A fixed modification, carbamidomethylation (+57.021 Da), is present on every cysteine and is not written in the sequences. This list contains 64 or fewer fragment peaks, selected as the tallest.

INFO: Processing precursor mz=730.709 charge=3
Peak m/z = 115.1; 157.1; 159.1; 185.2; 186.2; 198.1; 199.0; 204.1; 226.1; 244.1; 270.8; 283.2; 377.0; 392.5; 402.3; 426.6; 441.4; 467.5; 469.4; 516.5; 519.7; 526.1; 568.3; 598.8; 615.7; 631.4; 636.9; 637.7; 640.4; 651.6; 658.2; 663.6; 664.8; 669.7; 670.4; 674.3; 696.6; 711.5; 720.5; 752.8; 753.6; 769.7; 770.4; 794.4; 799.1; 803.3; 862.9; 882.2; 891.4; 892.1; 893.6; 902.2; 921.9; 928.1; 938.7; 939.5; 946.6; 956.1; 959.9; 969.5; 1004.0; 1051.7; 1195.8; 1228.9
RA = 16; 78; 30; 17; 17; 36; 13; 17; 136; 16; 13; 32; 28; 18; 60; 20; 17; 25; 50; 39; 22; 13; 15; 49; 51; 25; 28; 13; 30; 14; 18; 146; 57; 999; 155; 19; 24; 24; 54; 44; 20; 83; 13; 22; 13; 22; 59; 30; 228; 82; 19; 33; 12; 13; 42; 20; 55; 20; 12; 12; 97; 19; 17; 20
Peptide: ALPQGWVNEGTVWHVNPTGK
Assignment confidence: 0.99
Modified residues: none | Molecular formula: C100H148N28O28 | Calculated mass: 2189.1018 Da | Explained intensity: 49% | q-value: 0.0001 | Source protein: S-adenosylmethionine synthase (metK, A9W731) | Location: 216-235 | Protein's organism: Methylorubrum extorquens
What each peak is:
  402.3 y4
  516.5 y5
  615.7 y6
  938.7 y8
  519.7 y9^2
  598.8 y11^2
  769.7 y14^2
  862.9 y15^2
  891.4 y16^2
  669.7 y18^3
  467.5 b5
  882.2 y16-H2O^2

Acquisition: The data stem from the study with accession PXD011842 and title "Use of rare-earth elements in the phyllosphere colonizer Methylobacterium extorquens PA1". The sample derives from Methylorubrum extorquens PA1. The peptides come from proteins digested with trypsin. Note that the data were acquired on Orbitrap Fusion with HCD fragmentation. Fragments were measured at unit resolution, so match them within 0.5 m/z.